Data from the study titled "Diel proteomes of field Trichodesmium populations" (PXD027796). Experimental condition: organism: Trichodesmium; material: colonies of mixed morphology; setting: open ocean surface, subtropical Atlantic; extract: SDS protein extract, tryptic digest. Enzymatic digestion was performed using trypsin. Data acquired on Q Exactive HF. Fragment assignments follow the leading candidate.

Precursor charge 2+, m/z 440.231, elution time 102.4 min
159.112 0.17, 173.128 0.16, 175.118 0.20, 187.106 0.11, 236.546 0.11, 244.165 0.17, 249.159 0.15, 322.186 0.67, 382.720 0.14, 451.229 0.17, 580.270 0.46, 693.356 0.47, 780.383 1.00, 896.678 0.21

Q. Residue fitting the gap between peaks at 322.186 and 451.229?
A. Measured gap 129.043 versus residue mass 129.043: a match to glutamate (E).

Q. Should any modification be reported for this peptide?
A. Modifications to report: none.

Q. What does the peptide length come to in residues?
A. Length: 7 residues.

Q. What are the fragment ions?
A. 780.383 -> y6; 322.186 -> y2; 693.356 -> y5; 580.270 -> y4; 175.118 -> y1; 451.229 -> y3; 159.112 -> a2; 187.106 -> b2

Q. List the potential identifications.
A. VSLEEFR
Certainty: firm, 99%